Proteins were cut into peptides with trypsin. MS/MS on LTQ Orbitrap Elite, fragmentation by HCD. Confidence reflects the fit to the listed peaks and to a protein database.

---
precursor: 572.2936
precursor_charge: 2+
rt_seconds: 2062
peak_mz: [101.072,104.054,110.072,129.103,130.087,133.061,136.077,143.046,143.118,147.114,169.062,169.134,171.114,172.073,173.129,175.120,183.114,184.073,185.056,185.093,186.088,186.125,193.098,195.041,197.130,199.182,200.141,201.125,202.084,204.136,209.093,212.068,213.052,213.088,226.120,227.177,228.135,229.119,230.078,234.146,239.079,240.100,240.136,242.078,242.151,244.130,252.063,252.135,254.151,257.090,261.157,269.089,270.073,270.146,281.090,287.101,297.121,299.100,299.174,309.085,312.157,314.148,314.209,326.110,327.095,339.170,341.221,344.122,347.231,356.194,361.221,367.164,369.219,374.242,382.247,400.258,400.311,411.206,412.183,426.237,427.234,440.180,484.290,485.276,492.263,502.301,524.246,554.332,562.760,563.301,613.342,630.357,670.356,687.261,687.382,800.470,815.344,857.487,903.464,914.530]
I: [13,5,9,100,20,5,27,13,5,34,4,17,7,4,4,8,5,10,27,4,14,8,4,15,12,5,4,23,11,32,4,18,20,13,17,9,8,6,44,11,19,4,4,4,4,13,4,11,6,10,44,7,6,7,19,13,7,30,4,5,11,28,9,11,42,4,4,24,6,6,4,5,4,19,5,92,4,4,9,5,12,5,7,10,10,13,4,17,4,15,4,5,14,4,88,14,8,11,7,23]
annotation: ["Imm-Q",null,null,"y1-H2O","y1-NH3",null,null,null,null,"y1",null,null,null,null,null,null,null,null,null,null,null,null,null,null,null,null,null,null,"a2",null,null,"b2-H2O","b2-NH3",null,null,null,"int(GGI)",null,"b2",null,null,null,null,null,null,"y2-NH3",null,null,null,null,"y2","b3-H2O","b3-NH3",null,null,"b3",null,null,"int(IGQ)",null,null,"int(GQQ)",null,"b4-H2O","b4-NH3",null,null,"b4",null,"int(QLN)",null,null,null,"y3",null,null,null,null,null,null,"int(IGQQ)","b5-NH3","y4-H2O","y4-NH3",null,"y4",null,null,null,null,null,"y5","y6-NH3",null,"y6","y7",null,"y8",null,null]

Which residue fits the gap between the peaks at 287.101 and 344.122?
The observed gap, 57.021, agrees with the residue mass of glycine (G), 57.021.

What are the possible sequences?
DNGGIGQQLNK
Posterior probability: 0.99
Close rivals: none in contention